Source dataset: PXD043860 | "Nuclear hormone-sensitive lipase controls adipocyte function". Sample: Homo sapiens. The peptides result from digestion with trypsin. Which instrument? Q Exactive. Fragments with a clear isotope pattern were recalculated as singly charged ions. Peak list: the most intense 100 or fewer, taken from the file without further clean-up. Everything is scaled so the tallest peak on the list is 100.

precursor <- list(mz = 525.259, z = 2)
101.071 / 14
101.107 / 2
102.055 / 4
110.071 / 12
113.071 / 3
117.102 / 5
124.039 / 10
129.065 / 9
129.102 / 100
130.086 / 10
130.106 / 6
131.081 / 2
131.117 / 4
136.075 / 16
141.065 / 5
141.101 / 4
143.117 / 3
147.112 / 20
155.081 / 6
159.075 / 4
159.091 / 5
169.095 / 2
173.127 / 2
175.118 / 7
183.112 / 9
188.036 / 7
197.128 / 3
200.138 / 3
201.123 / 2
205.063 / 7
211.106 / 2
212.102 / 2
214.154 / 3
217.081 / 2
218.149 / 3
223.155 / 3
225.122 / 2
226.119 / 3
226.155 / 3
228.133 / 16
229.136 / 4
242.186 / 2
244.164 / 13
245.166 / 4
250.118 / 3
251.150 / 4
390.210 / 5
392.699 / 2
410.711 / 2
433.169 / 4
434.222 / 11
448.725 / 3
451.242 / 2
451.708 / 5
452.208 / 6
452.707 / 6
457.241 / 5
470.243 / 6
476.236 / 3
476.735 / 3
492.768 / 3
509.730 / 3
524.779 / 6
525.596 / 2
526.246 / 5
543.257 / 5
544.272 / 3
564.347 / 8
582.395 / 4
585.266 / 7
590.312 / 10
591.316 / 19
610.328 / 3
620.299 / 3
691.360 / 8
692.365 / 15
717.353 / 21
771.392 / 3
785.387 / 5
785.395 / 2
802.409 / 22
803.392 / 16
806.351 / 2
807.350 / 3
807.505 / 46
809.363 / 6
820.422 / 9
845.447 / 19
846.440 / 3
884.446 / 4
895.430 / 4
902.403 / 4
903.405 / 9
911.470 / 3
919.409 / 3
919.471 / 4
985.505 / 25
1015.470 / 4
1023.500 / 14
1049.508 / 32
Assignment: GM(+15.99)KPTEGWK
Conf.: 90%
Modifications: oxidation on M2
Molecular formula: C46H72N12O14S
Theoretical neutral mass: 1048.5012 Da
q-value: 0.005
Protein match: Phostensin (PPP1R18, Q6NYC8)
Protein positions: 325-333
Stretches of unproven order: G1-M2, T5-E6, G7-W8
Interpreted peaks:
- 101.107: imm K
- 102.055: imm E
- 129.102: y1-H2O
- 130.086: y1-NH3
- 130.106: y1-H2O isotope
- 141.065: b2-CH4SO
- 147.112: y1
- 159.091: imm W
- 205.063: b2
- 390.210: y3
- 452.208: b8++
- 452.707: b8++ isotope
- 620.299: y5
- 717.353: y6
- 845.447: y7
- 903.405: b8
- 1049.508: parent